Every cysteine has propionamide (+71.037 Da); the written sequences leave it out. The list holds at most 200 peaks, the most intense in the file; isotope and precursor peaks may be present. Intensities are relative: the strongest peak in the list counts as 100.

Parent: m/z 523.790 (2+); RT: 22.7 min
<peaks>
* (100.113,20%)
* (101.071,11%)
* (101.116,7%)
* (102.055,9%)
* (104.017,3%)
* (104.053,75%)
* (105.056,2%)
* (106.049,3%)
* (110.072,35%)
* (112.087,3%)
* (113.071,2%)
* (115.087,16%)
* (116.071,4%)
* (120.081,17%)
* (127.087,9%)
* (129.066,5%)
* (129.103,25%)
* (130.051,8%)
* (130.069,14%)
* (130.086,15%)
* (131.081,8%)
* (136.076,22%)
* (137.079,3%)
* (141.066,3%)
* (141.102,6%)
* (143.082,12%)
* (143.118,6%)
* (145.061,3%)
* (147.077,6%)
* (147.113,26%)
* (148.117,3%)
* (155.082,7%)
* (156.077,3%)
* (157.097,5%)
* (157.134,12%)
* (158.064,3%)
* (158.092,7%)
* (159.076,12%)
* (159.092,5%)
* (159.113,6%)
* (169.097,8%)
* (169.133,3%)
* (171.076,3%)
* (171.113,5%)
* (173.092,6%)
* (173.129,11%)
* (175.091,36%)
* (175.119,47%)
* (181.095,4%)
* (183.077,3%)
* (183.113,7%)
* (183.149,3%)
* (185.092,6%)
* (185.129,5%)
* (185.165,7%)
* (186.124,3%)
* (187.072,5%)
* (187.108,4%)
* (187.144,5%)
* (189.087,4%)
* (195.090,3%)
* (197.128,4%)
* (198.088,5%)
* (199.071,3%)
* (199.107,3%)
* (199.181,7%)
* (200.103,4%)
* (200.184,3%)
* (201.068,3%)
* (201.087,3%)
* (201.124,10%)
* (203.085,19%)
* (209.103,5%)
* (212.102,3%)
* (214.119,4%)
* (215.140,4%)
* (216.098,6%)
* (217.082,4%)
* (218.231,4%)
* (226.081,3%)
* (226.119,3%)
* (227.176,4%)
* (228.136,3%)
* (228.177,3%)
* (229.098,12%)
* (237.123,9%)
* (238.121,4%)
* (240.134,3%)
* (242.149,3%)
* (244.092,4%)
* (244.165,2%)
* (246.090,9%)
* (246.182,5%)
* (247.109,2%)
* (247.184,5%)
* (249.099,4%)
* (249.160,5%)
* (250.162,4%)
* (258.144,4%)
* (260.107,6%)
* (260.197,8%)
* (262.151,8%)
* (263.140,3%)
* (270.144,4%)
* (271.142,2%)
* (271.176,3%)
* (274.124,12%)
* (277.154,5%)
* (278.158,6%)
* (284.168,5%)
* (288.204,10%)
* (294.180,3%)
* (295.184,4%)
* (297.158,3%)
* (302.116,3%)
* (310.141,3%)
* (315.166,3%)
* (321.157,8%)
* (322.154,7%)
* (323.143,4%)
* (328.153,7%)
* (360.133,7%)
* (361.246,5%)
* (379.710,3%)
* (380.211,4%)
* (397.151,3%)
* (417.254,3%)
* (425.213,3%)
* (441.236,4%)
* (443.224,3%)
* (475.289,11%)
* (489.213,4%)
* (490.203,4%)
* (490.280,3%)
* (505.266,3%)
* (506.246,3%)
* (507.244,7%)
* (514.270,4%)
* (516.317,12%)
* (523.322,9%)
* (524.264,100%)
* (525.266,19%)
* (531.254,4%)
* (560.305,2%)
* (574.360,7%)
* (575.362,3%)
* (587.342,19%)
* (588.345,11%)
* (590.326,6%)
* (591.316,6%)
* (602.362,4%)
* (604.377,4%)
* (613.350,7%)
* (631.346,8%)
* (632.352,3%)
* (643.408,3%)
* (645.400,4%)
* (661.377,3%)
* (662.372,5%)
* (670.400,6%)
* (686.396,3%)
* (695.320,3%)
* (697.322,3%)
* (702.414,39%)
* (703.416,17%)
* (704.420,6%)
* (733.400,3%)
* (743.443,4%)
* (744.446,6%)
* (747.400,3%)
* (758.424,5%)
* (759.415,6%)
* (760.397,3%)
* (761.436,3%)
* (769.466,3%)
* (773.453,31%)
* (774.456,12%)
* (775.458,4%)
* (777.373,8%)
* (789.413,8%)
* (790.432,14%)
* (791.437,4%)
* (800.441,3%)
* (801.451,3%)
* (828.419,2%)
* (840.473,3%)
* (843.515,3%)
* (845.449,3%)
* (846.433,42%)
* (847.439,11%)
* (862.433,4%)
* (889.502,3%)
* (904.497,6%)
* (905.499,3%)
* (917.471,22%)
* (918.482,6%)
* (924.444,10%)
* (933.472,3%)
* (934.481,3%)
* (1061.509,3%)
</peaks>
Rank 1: AAMAGAVNTLK
Confidence: very strong
Mods: none; Elemental formula: C44H79N13O14S; Share of listed intensity explained: 23%; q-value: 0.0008; Precursor neutral mass: 1045.565 Da; Order not shown by the fragments: none
What each peak is: 104.053 [imm M], 105.056 [imm M iso1], 115.087 [a2], 129.103 [y1-H2O], 130.086 [y1-NH3], 143.082 [b2], 147.113 [y1], 148.117 [y1 iso1], 200.103 [int(AGA)], 228.136 [int(GAV)], 260.197 [y2], 274.124 [b3], 297.158 [int(VNT-H2O)], 315.166 [int(VNT)], 361.246 [y3], 475.289 [y4], 574.360 [y5], 575.362 [y5 iso1], 645.400 [y6], 702.414 [y7], 703.416 [y7 iso1], 704.420 [y7 iso2], 773.453 [y8], 774.456 [y8 iso1], 775.458 [y8 iso2], 904.497 [y9], 905.499 [y9 iso1]
Probable co-eluting peptide: MAGSADVEIR, 2+, precursor 524.76. Ions: 175.119 [y1], 203.085 [b2], 260.107 [b3], 288.204 [y2], 516.317 [y4], 631.346 [y5], 789.413 [y7], 846.433 [y8], 917.471 [y9]

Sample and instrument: Peptides were produced with trypsin as the protease. The experiment used Q Exactive as its mass spectrometer.